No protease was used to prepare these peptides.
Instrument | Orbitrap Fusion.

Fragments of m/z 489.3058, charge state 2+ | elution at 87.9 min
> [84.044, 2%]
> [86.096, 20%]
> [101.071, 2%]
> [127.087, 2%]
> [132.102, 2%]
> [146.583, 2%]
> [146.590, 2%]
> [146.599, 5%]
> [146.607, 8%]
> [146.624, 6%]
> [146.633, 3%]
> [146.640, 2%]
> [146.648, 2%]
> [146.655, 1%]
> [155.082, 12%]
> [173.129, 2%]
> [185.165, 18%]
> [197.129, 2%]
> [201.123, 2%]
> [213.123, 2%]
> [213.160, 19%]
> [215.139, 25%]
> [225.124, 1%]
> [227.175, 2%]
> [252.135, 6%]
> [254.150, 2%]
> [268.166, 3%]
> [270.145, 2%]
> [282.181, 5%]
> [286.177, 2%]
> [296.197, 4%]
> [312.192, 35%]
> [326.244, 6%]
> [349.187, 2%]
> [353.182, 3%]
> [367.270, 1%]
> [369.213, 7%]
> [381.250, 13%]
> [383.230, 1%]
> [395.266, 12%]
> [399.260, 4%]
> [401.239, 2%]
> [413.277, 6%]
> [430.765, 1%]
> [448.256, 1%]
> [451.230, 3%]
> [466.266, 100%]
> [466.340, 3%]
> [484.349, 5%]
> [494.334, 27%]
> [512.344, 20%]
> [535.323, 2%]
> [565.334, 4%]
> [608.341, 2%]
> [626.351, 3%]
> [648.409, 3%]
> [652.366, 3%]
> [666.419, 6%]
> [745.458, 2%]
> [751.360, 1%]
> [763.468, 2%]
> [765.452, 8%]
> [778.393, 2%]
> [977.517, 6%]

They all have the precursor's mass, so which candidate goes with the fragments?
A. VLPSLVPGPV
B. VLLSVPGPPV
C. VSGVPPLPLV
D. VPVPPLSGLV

B, sequence VLLSVPGPPV. b and y ions with a match: 5 for A, 13 for B, 0 for C and 2 for D.

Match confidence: 0.99
Identified fragments: 466.27 (y5); 312.19 (y3); 494.33 (b5-18); 215.14 (y2); 512.34 (b5); 86.10 (Imm-L/I); 213.16 (b2); 185.17 (a2); 395.27 (b4-18); 155.08 (internal PG); 765.45 (y8); 369.21 (y4); 413.28 (b4); 666.42 (b7); 326.24 (b3); 252.14 (internal PGP); 484.35 (a5); 565.33 (y6); 652.37 (y7); 648.41 (b7-18); 763.47 (b8); 127.09 (internal PG-28); 197.13 (y2-18); 745.46 (b8-18); 349.19 (internal PGPP); 201.12 (internal LS); 173.13 (internal LS-28); 227.18 (internal LL); 254.15 (internal VPG)